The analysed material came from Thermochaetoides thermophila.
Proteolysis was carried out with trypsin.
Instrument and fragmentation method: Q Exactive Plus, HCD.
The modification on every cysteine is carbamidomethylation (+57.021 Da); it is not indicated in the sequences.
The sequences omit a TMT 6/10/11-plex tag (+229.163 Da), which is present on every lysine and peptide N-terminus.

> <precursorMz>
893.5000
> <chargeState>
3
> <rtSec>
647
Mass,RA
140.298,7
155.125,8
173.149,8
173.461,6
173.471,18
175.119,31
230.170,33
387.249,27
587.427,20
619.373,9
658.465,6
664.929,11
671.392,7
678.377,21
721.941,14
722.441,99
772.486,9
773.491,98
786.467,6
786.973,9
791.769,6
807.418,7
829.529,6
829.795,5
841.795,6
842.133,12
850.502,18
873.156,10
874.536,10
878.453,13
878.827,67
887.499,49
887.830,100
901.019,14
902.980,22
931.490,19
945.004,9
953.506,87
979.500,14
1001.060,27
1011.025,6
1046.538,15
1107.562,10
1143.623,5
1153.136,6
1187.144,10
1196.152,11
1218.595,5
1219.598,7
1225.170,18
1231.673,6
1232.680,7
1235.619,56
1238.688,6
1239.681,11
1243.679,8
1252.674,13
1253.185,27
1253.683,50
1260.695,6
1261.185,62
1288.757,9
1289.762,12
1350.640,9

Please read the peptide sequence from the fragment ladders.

With a charge of 3+, the precursor at m/z 893.5000 amounts to 2677.478 Da as a neutral molecule.

The y series goes from the C-terminus, and its starting value is water plus a proton (19.018):
y1 175.119: +156.101 = R
y ion 678.377: +503.258 = an open gap
y ion 807.418: +129.041 = E
y ion 878.453: +71.035 = A
y ion 979.500: +101.047 = T
y ion 1107.562: +128.062 = Q
y ion 1235.619: +128.057 = Q
y ion 1350.640: +115.021 = D
How far from the last y ion to MH+? 1327.85 = an open gap

Reading the b ions from the N-terminus, with a proton (1.007) as the start:
b1 587.427: +586.420 = K(+229.16) with the terminal +229.16
b2 658.465: +71.038 = A
b3 773.491: +115.026 = D
b4 874.536: +101.045 = T

Between the cleavages of b 874.536 and y 1350.640, by the precursor mass: 454.32 = possibly K(+229.16) + P (order not shown)

What the steps support is KADT<454.32>DQQTAE<503.258>R; they leave the rest open.

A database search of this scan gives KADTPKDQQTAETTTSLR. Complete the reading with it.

Gap 454.32 -> PK[TMT6plex] (454.311)
Gap 503.258 -> TTTSL (503.259)
Total: 2677.486 Da calculated, 2677.478 Da from the precursor.

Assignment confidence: secure, 99%
Annotated peaks: y1 (175.12), cleaved tag (230.17), b3^2 (387.25), b1 (587.43), b2 (658.47), b6^2 (664.93), int DTPK (671.39), y6 (678.38), b7^2 (722.44), b3 (773.49), b8^2 (786.47), b8^2 iso1 (786.97), y7 (807.42), b9^2 (850.50), b4 (874.54), y8 (878.45), parent-H2O^3 (887.50), parent-NH3^3 (887.83), b10^2 (901.02), y14^2 (902.98), y15^2 (953.51), y9 (979.50), b12^2 (1001.06), y16^2 (1011.03), y17^2 (1046.54), y10 (1107.56), b15-H2O^2 (1143.62), b16-H2O^2 (1187.14), b16^2 (1196.15), y11-NH3 (1218.60), y11-NH3 iso1 (1219.60), y11 (1235.62), b17-H2O^2 (1243.68), y12 (1350.64)